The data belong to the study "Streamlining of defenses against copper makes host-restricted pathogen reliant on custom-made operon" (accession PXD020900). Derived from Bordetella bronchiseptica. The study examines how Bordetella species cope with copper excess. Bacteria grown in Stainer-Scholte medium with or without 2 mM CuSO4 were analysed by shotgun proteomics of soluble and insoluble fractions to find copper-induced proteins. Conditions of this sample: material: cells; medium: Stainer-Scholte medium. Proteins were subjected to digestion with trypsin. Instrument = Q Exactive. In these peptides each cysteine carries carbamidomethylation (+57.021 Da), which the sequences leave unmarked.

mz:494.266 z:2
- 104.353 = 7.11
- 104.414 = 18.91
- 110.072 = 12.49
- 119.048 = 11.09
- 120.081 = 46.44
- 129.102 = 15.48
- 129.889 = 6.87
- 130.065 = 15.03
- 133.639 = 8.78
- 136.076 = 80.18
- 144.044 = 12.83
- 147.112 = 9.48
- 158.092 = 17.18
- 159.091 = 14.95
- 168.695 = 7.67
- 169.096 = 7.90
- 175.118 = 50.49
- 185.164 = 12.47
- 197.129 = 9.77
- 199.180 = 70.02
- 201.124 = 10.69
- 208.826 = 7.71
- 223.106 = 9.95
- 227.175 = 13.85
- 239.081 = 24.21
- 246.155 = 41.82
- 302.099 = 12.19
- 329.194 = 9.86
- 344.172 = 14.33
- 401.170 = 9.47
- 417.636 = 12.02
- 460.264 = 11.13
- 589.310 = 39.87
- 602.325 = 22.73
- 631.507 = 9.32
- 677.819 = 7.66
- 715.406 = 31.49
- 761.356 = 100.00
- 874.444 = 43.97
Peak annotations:
* 175.12 = y1 +R
* 460.26 = y3 +VW
* 589.31 = y4 +E
* 761.36 = y6 +GD
* 874.44 = y7 +L
* 227.18 = b2 +IL
* 158.09 = y1-NH3
* 344.17 = y2-NH3
* 199.18 = a2
* 302.10 = int(GDE)
* 159.09 = imm W
Candidate: ILGDEVWR 99%
Modified residues: none; Chemical formula: C45H70N12O13; Theoretical neutral mass: 986.5185 Da; Bond coverage: 5 of 7; Protein match: Peptidase dimerization domain protein (L490_2099, A0ABR4REK4); Protein's organism: Bordetella bronchiseptica; Neutral mass: 986.517 Da